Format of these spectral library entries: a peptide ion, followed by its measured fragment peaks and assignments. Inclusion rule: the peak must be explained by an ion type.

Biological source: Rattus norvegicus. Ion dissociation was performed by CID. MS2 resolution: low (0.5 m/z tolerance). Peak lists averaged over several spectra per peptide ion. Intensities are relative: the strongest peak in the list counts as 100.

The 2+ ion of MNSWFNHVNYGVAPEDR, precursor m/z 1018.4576
516.2/100 = y4;
517.3/25 = y4+i;
587.3/97 = y5;
588.4/21 = y5+i;
686.5/11 = y6;
743.4/77 = y7;
744.4/21 = y7+i;
852.6/21 = y14^2;
896.2/32 = y15^2;
900.5/11 = b7-NH3;
906.4/44 = y8;
907.4/24 = y8+i;
917.3/32 = b7;
918.3/21 = b7+i;
998.3/17 = b8-H2O;
999.4/62 = b8-NH3;
1119.5/61 = y10;
1120.5/33 = y10+i;
1130.5/19 = b9;
1256.6/50 = y11;
1257.5/30 = y11+i;
1276.6/14 = b10-NH3;
1293.5/52 = b10;
1294.6/33 = b10+i;
1350.5/12 = b11;
1370.6/47 = y12;
1371.6/34 = y12+i;
1449.5/62 = b12;
1450.6/50 = b12+i;
1503.7/25 = b13-NH3;
1504.7/19 = b13-NH3+i;
1517.7/16 = y13;
1518.6/15 = y13+i;
1520.6/81 = b13;
1521.6/66 = b13+i;
1861.7/34 = b16;
1862.8/26 = b16+i
Reliability: 99%

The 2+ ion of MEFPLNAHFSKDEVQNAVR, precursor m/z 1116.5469
686.4/22 = y6;
797.2/7 = y7-H2O;
808.2/16 = y14^2;
815.4/61 = y7;
816.5/21 = y7+i;
913.0/75 = y16^2;
930.4/32 = y8;
931.5/13 = y8+i;
940.5/13 = b8;
941.5/8 = b8+i;
986.7/100 = y17^2;
1058.5/15 = y9;
1087.3/35 = b9;
1088.4/17 = b9+i;
1145.6/37 = y10;
1146.5/27 = y10+i;
1292.6/49 = y11;
1293.6/28 = y11+i;
1302.6/10 = b11;
1303.6/7 = b11+i;
1399.5/9 = b12-H2O;
1400.5/8 = b12-H2O+i;
1417.7/15 = b12;
1418.5/10 = b12+i;
1429.6/38 = y12;
1430.7/36 = y12+i;
1500.8/20 = y13;
1501.7/13 = y13+i;
1546.6/8 = b13;
1614.7/8 = y14;
1615.8/8 = y14+i
Reliability: 99%

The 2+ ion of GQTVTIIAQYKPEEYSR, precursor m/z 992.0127
554.3/12 = y4;
780.3/100 = y6;
781.3/37 = y6+i;
891.5/7 = y7-NH3;
894.4/8 = b9-H2O;
899.5/10 = y15^2;
908.5/39 = y7;
909.5/20 = y7+i;
963.4/9 = y16^2;
1071.3/39 = y8;
1072.5/18 = y8+i;
1182.5/15 = y9-NH3;
1183.5/9 = y9-NH3+i;
1199.5/25 = y9;
1200.4/17 = y9+i;
1270.5/58 = y10;
1271.6/35 = y10+i;
1383.6/35 = y11;
1384.6/20 = y11+i;
1597.7/9 = y13
Reliability: 99%

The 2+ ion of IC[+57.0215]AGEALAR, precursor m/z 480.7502
257.1/9 = b2-NH3;
274.0/20 = b2;
345.1/8 = b3;
359.3/3 = y3;
424.2/17 = y8^2;
430.3/8 = y4;
431.4/2 = y4+i;
471.5/17 = parent-H2O^2;
559.4/3 = y5;
616.3/28 = y6;
617.2/7 = y6+i;
687.3/100 = y7;
688.3/25 = y7+i;
847.4/7 = y8;
848.4/2 = y8+i
Reliability: 99%